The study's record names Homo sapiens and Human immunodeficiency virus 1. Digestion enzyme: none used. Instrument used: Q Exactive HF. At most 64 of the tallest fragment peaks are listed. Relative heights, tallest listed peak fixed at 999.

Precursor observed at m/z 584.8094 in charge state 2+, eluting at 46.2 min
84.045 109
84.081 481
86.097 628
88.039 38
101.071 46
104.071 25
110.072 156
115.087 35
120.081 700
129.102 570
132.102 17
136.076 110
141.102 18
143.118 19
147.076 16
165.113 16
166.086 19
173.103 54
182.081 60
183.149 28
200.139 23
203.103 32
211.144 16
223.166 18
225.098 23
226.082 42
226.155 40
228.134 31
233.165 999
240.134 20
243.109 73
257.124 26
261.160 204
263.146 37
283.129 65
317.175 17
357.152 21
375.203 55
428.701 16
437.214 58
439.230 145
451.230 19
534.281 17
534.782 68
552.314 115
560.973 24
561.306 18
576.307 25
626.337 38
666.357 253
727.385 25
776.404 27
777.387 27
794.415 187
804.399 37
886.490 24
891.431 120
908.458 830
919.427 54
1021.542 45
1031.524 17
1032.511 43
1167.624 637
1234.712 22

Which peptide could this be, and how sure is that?
  FINQNLRTY (confidence 0.99)

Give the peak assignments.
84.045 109 imm(Q-NH3)
84.081 481 unassigned
86.097 628 imm(L/I)
88.039 38 unassigned
101.071 46 imm(Q)
104.071 25 unassigned
110.072 156 unassigned
115.087 35 unassigned
120.081 700 imm(F)
129.102 570 unassigned
132.102 17 unassigned
136.076 110 imm(Y)
141.102 18 unassigned
143.118 19 unassigned
147.076 16 unassigned
165.113 16 unassigned
166.086 19 unassigned
173.103 54 unassigned
182.081 60 y1
183.149 28 unassigned
200.139 23 IN-CO internal
203.103 32 unassigned
211.144 16 unassigned
223.166 18 unassigned
225.098 23 unassigned
226.082 42 unassigned
226.155 40 unassigned
228.134 31 IN internal
233.165 999 a2
240.134 20 unassigned
243.109 73 NQ internal
257.124 26 unassigned
261.160 204 b2
263.146 37 unassigned
283.129 65 y2
317.175 17 unassigned
357.152 21 NQN internal
375.203 55 b3
428.701 16 unassigned
437.214 58 unassigned
439.230 145 y3
451.230 19 unassigned
534.281 17 unassigned
534.782 68 unassigned
552.314 115 y4
560.973 24 unassigned
561.306 18 unassigned
576.307 25 unassigned
626.337 38 unassigned
666.357 253 y5
727.385 25 unassigned
776.404 27 y6-H2O
777.387 27 y6-NH3
794.415 187 y6
804.399 37 unassigned
886.490 24 b7
891.431 120 y7-NH3
908.458 830 y7
919.427 54 unassigned
1021.542 45 y8
1031.524 17 unassigned
1032.511 43 unassigned
1167.624 637 unassigned
1234.712 22 unassigned

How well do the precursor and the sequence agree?
The deviation from the calculated m/z of 584.8091 is +0.5 ppm.

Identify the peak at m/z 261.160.
Peak at m/z 261.160, assigned b2: the first 2 residues (FI), charge 1+.

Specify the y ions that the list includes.
y1, y2, y3, y4, y5, y6, y7 and y8.